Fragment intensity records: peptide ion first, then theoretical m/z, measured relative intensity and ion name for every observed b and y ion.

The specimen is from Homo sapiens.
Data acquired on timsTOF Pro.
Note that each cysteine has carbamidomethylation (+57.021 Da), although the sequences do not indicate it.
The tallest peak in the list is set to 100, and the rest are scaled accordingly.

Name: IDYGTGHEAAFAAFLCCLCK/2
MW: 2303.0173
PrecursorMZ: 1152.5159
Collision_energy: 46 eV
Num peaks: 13
307.1435 100 y2
420.2275 61 y3
740.2888 79 y5
744.3311 51 b7
853.3729 32 y6
873.3737 40 b8
1000.4413 41 y7
1015.4479 13 b10
1071.4784 28 y8
1142.5155 83 y9
1304.5906 65 b13
1360.6211 44 y11
1451.6591 63 b14

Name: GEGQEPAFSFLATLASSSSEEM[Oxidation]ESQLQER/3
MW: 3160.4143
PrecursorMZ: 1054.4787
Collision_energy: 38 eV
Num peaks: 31
304.1616 54 y2
372.1514 43 b4
432.2201 100 y3
501.1940 35 b5
545.3042 45 y4
583.2614 73 y9++
598.2467 6 b6
669.2839 29 b7
673.3628 6 y5
734.8146 44 y12++
760.3948 17 y6
778.3307 52 y13++
816.3522 15 b8
821.8467 40 y14++
889.4374 33 y7
903.3843 38 b9
913.9073 44 y16++
964.4311 25 y17++
999.9496 29 y18++
1036.4728 28 y8
1056.4917 6 y19++
1130.0259 36 y20++
1163.5367 29 b11
1165.5154 33 y9
1173.5419 26 y21++
1234.5739 6 b12
1247.0762 29 y22++
1294.5580 31 y10
1331.1211 27 y24++
1448.7056 8 b14
1519.7428 21 b15

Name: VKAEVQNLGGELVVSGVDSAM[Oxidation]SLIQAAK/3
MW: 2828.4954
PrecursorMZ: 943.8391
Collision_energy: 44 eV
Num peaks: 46
289.1870 46 y3
417.2456 65 y4
428.2504 72 b4
470.2665 60 b9++
498.7773 27 b10++
527.3188 40 b5
530.3297 41 y5
563.2986 66 b11++
619.8406 85 b12++
625.3265 23 y12++
643.4138 50 y6
653.8372 45 y13++
655.3774 100 b6
669.3748 28 b13++
697.3532 55 y14++
718.9090 47 b14++
730.4457 49 y7
746.8875 33 y15++
762.4250 66 b15++
769.4203 28 b7
790.9358 35 b16++
840.4700 36 b17++
877.4811 45 y8
882.5043 39 b8
897.9835 39 b18++
939.5258 7 b9
945.9957 32 y19++
948.5183 34 y9
996.5472 24 b10
1035.5503 15 y10
1050.5358 19 b21++
1094.0518 60 b22++
1125.5898 48 b11
1150.5773 82 y11
1150.5938 22 b23++
1207.1357 20 b24++
1238.6740 18 b12
1249.6456 44 y12
1306.6671 38 y13
1306.6836 34 b26++
1337.7423 10 b13
1393.6991 61 y14
1436.8108 17 b14
1492.7676 22 y15
1580.8643 15 b16
1591.8359 18 y16

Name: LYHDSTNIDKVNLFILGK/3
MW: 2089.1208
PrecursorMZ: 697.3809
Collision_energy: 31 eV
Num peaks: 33
277.1547 60 b2
317.2183 52 y3
414.2136 39 b3
430.3024 58 y4
516.3342 88 y9++
529.2405 34 b4
530.2407 22 b9++
573.8477 43 y10++
577.3708 47 y5
616.2725 9 b5
643.8224 49 b11++
687.4112 100 y12++
690.4549 22 y6
700.8439 66 b12++
717.3203 37 b6
737.9351 25 y13++
757.3859 58 b13++
781.4510 35 y14++
804.4978 54 y7
830.9201 57 b14++
831.3632 49 b7
838.9645 50 y15++
887.4622 62 b15++
903.5662 35 y8
907.4940 45 y16++
944.4472 30 b8
989.0256 76 y17++
1031.6611 33 y9
1059.4741 41 b9
1146.6881 8 y10
1187.5691 48 b10
1513.7645 22 b13
1561.8948 28 y14

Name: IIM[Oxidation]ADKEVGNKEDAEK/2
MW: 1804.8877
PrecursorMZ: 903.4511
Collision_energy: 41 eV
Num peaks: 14
347.1925 82 y3
374.2108 100 b3
445.2479 45 b4
462.2195 30 y4
560.2748 57 b5
591.2620 69 y5
688.3698 66 b6
719.3570 69 y6
817.4124 40 b7
890.4214 55 y8
916.4808 30 b8
1118.5323 44 y10
1246.6273 69 y11
1432.6914 53 y13

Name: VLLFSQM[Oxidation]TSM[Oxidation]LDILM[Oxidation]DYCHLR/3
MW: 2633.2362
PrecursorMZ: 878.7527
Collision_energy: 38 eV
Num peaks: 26
213.1598 73 b2
288.2030 16 y2
326.2438 100 b3
425.2619 23 y3
432.1951 57 y6++
473.3122 40 b4
560.3442 45 b5
562.2548 34 y8++
585.2926 16 y4
618.7968 53 y9++
688.4028 31 b6
748.3559 18 y5
835.4382 50 b7
849.8860 26 y13++
863.3829 18 y6
900.4099 68 y14++
936.4859 40 b8
973.9276 41 y15++
1010.4183 8 y7
1037.9569 34 y16++
1081.4729 36 y17++
1123.5023 46 y8
1155.0071 64 y18++
1170.5533 22 b10
1211.5491 34 y19++
1236.5864 25 y9

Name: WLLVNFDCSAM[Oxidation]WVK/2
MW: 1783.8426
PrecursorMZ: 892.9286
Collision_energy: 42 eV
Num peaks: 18
246.1812 22 y2
300.1707 44 b2
413.2547 100 b3
432.2605 37 y3
512.3231 16 b4
579.2960 27 y4
626.3661 15 b5
650.3331 34 y5
737.3651 16 y6
773.4344 23 b6
888.4614 16 b7
897.3958 21 y7
1012.4227 19 y8
1159.4911 23 y9
1206.5612 8 b10
1273.5341 33 y10
1372.6024 18 y11
1485.6865 16 y12

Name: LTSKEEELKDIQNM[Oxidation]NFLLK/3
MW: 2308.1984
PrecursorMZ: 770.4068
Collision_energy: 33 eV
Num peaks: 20
373.2809 96 y3
448.2390 53 y7++
559.3086 35 b5
587.3035 81 b10++
626.3237 100 y10++
643.8455 69 b11++
690.3712 85 y11++
707.8748 43 b12++
746.9133 55 y12++
781.4277 27 y6
895.4355 92 b15++
895.4706 63 y7
930.4778 50 b8
940.4771 44 y15++
968.9697 46 b16++
1004.5246 23 y16++
1025.5117 62 b17++
1048.0406 27 y17++
1098.5645 45 y18++
1136.6133 66 y9

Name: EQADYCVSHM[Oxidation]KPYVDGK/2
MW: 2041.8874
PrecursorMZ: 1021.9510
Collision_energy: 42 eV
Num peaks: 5
607.2358 59 b5
678.3457 100 y6
767.2665 68 b6
866.3349 76 b7
1090.5350 37 y9

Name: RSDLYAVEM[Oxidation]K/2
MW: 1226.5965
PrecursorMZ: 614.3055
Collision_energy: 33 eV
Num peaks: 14
244.1404 39 b2
294.1482 73 y2
359.1674 23 b3
423.1908 51 y3
472.2514 52 b4
522.2592 46 y4
593.2963 26 y5
635.3148 78 b5
706.3519 99 b6
756.3597 31 y6
805.4203 100 b7
869.4437 37 y7
934.4629 92 b8
1081.4983 21 b9

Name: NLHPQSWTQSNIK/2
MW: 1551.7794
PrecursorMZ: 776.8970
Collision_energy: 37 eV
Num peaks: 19
260.1969 20 y2
365.1932 100 b3
374.2398 25 y3
461.2718 24 y4
462.2459 11 b4
589.3304 23 y5
590.3045 27 b5
677.3365 6 b6
690.3781 11 y6
863.4158 3 b7
876.4574 8 y7
963.4894 10 y8
964.4636 2 b8
1091.5480 11 y9
1092.5221 10 b9
1179.5542 3 b10
1188.6007 24 y10
1293.5970 7 b11
1325.6597 5 y11

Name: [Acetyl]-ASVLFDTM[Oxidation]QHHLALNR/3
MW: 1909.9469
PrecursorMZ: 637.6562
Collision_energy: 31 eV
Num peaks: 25
201.0870 22 b2
289.1619 25 y2
300.1554 39 b3
362.2166 22 y6++
402.2459 65 y3
413.2395 23 b4
473.2831 89 y4
560.3079 14 b5
568.2931 27 y9++
586.3671 46 y5
618.8170 84 y10++
675.3348 11 b6
676.3304 39 y11++
723.4260 52 y6
749.8646 100 y12++
755.3614 25 b13++
806.4067 63 y13++
855.9409 36 y14++
860.4849 19 y7
899.4568 35 y15++
988.5435 12 y8
1135.5790 12 y9
1188.5354 12 b10
1236.6266 23 y10
1351.6536 19 y11